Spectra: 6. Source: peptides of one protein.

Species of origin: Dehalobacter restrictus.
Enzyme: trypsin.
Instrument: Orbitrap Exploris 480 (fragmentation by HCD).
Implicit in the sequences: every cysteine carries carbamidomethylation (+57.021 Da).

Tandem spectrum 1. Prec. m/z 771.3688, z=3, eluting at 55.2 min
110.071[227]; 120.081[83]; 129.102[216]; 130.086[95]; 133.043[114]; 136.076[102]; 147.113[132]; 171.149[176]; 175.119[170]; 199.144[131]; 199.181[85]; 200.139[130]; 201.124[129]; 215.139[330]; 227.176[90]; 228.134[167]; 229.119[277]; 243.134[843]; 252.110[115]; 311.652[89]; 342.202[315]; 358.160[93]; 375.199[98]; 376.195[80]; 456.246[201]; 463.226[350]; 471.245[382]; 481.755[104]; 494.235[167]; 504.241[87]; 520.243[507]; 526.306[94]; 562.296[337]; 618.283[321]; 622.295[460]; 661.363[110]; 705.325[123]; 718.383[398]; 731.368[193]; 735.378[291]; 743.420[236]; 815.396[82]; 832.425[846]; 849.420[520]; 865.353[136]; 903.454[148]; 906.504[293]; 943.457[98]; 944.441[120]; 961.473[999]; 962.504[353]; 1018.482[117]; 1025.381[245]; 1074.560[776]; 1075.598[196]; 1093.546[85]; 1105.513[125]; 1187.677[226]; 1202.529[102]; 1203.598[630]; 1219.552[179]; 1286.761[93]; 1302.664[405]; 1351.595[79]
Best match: HNLEQINIMNSDATINENGGK
Reliability: confident
Could also be: none
Fragment ions: 110.071 (immonium H), 129.102 (y1-18), 130.086 (y1-17), 147.113 (y1), 252.110 (b2), 311.652 (b5^2), 375.199 (y4), 481.755 (b8^2), 494.235 (b4), 504.241 (y5), 618.283 (y6), 622.295 (b5), 705.325 (b12^2), 731.368 (y7), 735.378 (b6), 815.396 (y8-17), 832.425 (y8), 849.420 (b7), 903.454 (y9), 962.504 (b8), 1018.482 (y10), 1093.546 (b9), 1105.513 (y11), 1202.529 (y12-17), 1219.552 (y12)

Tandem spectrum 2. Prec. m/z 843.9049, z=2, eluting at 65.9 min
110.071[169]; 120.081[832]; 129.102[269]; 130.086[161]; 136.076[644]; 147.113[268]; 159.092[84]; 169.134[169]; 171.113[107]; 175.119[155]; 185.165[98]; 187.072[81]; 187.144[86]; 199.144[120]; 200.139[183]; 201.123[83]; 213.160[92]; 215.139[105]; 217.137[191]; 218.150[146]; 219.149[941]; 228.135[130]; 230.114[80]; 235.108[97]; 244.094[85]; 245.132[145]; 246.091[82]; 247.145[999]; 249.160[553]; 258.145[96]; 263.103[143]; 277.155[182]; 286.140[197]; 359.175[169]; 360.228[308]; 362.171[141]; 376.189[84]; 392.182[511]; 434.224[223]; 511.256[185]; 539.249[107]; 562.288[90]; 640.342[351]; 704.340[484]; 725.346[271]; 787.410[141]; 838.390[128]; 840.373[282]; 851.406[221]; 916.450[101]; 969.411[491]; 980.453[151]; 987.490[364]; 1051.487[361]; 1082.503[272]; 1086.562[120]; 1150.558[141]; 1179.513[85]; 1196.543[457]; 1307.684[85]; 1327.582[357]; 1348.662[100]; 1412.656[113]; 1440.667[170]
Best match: FVLMNLEDYQSEAK
Reliability: confident
Could also be: none
Fragment ions: 120.081 (immonium F), 129.102 (y1-18), 130.086 (y1-17), 136.076 (immonium Y), 147.113 (y1), 185.165 (internal-VL-28), 200.139 (y2-18), 201.123 (y2-17), 213.160 (internal-VL), 217.137 (internal-LM-28), 218.150 (y2), 219.149 (a2), 228.135 (internal-NL), 245.132 (internal-LM), 246.091 (internal-MN), 247.145 (b2), 359.175 (internal-LMN), 360.228 (b3), 434.224 (y4), 562.288 (y5), 725.346 (y6), 840.373 (y7), 969.411 (y8), 1082.503 (y9), 1179.513 (y10-17), 1196.543 (y10), 1327.582 (y11), 1440.667 (y12)

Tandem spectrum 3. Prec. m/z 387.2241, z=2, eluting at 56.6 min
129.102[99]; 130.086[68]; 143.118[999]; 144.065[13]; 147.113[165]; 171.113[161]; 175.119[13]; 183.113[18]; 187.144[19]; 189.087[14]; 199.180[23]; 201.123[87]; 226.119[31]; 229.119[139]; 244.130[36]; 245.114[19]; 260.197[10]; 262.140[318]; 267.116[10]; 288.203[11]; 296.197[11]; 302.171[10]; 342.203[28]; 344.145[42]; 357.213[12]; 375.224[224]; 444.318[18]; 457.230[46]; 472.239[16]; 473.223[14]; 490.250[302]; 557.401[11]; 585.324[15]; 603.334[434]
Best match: GLLDLDK
Reliability: probable
Could also be: none
Fragment ions: 129.102 (y1-18), 130.086 (y1-17), 143.118 (a2), 147.113 (y1), 171.113 (b2), 201.123 (internal-LD-28), 229.119 (internal-LD), 244.130 (y2-18), 245.114 (y2-17), 262.140 (y2), 302.171 (y5^2), 342.203 (internal-LLD), 344.145 (internal-DLD), 357.213 (y3-18), 375.224 (y3), 457.230 (internal-LDLD), 472.239 (y4-18), 473.223 (y4-17), 490.250 (y4), 585.324 (y5-18), 603.334 (y5)

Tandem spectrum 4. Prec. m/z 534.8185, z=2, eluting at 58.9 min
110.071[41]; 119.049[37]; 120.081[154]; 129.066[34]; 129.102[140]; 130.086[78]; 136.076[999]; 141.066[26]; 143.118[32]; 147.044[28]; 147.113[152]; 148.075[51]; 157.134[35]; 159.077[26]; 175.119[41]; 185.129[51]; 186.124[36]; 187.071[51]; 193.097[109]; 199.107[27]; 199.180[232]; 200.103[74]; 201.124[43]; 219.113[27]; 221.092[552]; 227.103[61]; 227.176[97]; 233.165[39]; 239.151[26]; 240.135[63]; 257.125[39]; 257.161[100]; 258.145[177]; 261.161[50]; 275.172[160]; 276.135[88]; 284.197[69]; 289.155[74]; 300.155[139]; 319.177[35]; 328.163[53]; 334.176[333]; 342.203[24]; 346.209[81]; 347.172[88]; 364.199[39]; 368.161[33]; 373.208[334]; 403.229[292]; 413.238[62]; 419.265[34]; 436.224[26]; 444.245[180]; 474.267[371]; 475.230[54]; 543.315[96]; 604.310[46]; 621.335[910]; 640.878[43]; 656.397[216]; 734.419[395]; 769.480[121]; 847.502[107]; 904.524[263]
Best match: ADILLVAPEK
Reliability: confident
Could also be: none
Fragment ions: 129.102 (y1-18), 130.086 (y1-17), 147.113 (y1), 159.077 (a2), 187.071 (b2), 258.145 (y2-18), 284.197 (internal-LVA), 300.155 (b3), 342.203 (internal-DIL), 373.208 (y3), 413.238 (b4), 444.245 (y4), 543.315 (y5), 656.397 (y6), 769.480 (y7)
Looks chimeric with: YGLIFAGAQK, charge 2, m/z 534.30; its peaks: 221.092 (b2), 275.172 (y2), 334.176 (b3), 346.209 (y3), 403.229 (y4), 474.267 (y5), 621.335 (y6), 734.419 (y7), 847.502 (y8), 904.524 (y9)

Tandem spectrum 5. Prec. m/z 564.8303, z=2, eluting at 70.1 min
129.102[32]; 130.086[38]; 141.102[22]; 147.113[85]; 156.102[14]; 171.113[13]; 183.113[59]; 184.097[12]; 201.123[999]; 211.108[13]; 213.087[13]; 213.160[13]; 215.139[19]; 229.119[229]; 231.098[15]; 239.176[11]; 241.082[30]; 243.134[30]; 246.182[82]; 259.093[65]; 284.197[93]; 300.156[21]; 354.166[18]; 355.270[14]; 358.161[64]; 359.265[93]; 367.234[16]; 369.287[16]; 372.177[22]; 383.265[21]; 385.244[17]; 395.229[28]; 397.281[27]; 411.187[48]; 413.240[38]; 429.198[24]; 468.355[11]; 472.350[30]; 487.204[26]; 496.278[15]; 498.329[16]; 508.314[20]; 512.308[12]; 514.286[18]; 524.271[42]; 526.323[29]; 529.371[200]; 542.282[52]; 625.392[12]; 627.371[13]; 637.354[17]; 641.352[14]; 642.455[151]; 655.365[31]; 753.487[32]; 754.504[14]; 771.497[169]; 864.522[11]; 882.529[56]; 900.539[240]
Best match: DLEELGLLVK
Reliability: confident
Could also be: none
Fragment ions: 129.102 (y1-18), 130.086 (y1-17), 147.113 (y1), 171.113 (internal-LG), 201.123 (a2), 211.108 (b2-18), 213.160 (internal-LV), 215.139 (internal-LE-28), 229.119 (b2), 231.098 (internal-EE-28), 241.082 (internal-EE-18), 243.134 (internal-LE), 246.182 (y2), 259.093 (internal-EE), 284.197 (internal-LGL), 300.156 (internal-ELG), 354.166 (internal-LEE-18), 358.161 (b3), 359.265 (y3), 372.177 (internal-LEE), 383.265 (internal-GLLV), 397.281 (internal-LGLL), 413.240 (internal-ELGL), 429.198 (internal-EELG), 472.350 (y4), 487.204 (b4), 529.371 (y5), 642.455 (y6), 753.487 (y7-18), 771.497 (y7), 882.529 (y8-18), 900.539 (y8)

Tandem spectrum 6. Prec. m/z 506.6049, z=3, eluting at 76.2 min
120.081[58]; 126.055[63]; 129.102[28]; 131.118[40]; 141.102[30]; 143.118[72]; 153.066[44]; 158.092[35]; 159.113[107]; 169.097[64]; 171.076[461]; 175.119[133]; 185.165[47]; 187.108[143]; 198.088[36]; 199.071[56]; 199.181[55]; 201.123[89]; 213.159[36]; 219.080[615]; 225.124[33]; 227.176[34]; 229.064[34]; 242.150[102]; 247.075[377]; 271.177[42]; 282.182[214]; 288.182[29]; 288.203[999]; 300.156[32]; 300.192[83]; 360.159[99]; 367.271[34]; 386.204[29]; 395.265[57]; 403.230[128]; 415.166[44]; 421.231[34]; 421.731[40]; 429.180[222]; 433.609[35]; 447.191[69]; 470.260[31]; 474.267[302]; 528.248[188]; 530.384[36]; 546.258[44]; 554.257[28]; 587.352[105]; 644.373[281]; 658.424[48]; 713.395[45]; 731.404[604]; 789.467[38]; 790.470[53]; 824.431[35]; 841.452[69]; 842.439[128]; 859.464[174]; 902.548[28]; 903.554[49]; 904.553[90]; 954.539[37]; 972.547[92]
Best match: DMLSVLQSGLADIR
Reliability: confident
Could also be: none
Fragment ions: 158.092 (y1-17), 159.113 (internal-SV-28), 169.097 (internal-SV-18), 175.119 (y1), 185.165 (internal-VL-28), 187.108 (internal-SV), 201.123 (internal-LS), 213.159 (internal-VL), 219.080 (a2), 229.064 (b2-18), 242.150 (internal-LQ), 247.075 (b2), 271.177 (y2-17), 282.182 (internal-LSV-18), 288.203 (y2), 300.156 (internal-LAD), 300.192 (internal-LSV), 360.159 (b3), 386.204 (y3-17), 403.230 (y3), 421.231 (y8-18^2), 429.180 (b4-18), 447.191 (b4), 474.267 (y4), 528.248 (b5-18), 546.258 (b5), 587.352 (y5), 644.373 (y6), 713.395 (y7-18), 731.404 (y7), 841.452 (y8-18), 842.439 (y8-17), 859.464 (y8), 954.539 (y9-18), 972.547 (y9)

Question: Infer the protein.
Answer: Valine--tRNA ligase (valS, A0A857DKL6).

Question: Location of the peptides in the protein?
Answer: HNLEQINIMNSDATINENGGK (292-312), DLEELGLLVK (328-337), FVLMNLEDYQSEAK (587-600), ADILLVAPEK (759-768), DMLSVLQSGLADIR (769-782), GLLDLDK (819-825).

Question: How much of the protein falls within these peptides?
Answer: Residue count: 76 covered of 891 total (9%).